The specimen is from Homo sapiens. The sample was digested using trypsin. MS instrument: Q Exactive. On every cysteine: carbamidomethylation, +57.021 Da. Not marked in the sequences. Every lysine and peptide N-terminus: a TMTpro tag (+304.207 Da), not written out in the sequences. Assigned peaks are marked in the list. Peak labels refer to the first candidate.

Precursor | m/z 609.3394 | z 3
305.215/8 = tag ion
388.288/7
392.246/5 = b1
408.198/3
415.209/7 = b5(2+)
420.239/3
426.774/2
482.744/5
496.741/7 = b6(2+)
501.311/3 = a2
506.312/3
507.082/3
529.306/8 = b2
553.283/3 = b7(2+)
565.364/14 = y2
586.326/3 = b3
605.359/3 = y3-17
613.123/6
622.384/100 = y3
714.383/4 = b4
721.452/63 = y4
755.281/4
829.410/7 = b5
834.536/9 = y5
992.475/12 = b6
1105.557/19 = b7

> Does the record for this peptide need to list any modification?
No modification to report.

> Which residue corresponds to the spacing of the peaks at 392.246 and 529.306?
The distance between the peaks is 137.060, which fits the residue mass of histidine (H), 137.059.

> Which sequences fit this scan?
SHGQDYLVGNK
Assignment confidence: secure

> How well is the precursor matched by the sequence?
A theoretical m/z of 609.3399 puts the error at -0.9 ppm.

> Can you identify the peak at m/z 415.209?
That's b5(2+) at m/z 415.209, in other words the first 5 residues (SHGQD), charge 2+.